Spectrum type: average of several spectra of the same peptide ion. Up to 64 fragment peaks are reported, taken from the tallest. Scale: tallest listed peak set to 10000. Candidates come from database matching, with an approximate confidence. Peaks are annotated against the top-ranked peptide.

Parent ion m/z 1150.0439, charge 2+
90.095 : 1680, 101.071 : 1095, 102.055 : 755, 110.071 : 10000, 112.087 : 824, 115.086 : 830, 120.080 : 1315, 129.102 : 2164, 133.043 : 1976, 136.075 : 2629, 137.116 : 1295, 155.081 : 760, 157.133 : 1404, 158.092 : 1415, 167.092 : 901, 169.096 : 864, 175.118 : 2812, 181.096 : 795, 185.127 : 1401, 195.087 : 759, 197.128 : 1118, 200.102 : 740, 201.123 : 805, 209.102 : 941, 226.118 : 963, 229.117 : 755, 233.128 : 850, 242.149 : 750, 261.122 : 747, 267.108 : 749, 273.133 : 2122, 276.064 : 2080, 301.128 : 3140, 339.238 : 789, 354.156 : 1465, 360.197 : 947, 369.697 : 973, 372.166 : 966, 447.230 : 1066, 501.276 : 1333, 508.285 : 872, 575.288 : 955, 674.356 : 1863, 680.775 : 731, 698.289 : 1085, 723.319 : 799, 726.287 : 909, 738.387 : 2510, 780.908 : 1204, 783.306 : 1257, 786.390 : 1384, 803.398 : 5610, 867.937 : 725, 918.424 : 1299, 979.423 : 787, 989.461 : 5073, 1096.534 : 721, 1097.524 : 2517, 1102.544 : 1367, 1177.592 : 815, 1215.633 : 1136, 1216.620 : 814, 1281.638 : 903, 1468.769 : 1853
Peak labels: 175.12 y1, 360.20 y4, 447.23 y5, 575.29 y6, 674.36 y7, 803.40 y8, 918.42 y9, 989.46 y10, 1102.54 y11, 1215.63 y12, 185.13 b2, 726.29 b6, 783.31 b7, 158.09 y1-NH3, 157.13 a2, 698.29 a6, 167.09 internal HG-CO, 195.09 internal HG, 201.12 internal EV-CO, 229.12 internal EV, 267.11 internal EH, 276.06 internal C[Carbamidomethyl]D, 101.07 immonium Q, 102.06 immonium E, 110.07 immonium H, 112.09 immonium R-NH3, 133.04 immonium C(cam), 1216.62 y12 isotope
Ranked matches:
  ALC[Carbamidomethyl]DEHGIM[Carbamidomethyl]LIADEVQSGAGR (0.98)
PTMs: carbamidomethylation on C3 and carbamidomethylation on M9 | Molecular formula: C94H155N29O34S2 | Theoretical neutral mass: 2298.0733 Da | Explained intensity: 53% | Protein: 4-aminobutyrate aminotransferase GabT (gabT, P22256) | Location: 227-247 | Taxon: Escherichia coli

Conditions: The sample was taken from Escherichia coli. The technique used to fragment the peptides was HCD.